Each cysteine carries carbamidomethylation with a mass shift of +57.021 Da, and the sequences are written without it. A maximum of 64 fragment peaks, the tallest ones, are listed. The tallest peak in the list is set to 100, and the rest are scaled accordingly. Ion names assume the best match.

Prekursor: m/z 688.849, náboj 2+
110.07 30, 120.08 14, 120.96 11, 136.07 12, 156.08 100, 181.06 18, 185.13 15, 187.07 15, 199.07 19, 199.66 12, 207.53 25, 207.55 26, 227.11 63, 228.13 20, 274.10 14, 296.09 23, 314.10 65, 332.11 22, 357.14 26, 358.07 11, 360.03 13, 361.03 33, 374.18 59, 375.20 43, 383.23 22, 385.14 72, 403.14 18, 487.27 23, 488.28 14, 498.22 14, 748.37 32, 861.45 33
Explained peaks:
* 110.07 = H immonium
* 120.08 = F immonium
* 156.08 = y(1)+
* 185.13 = internal AL
* 187.07 = internal DA
* 199.07 = b(2)-H2O+
* 227.11 = y(2)+
* 228.13 = internal LN
* 314.10 = b(3)-H2O+
* 332.11 = b(3)+
* 374.18 = y(3)+
* 375.20 = internal LNF
* 385.14 = b(4)-H2O+
* 403.14 = b(4)+
* 487.27 = y(4)+
* 488.28 = internal LLNF
* 498.22 = b(5)-H2O+
* 748.37 = y(6)+
* 861.45 = y(7)+
Rank 1: ESDALLNFLFAH
Reliability: 99%
Chemical formula: C64H93N15O19; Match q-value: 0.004; Measured neutral mass: 1375.683 Da

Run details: For digestion, trypsin was used. Instrument: Q Exactive (fragmentation by HCD).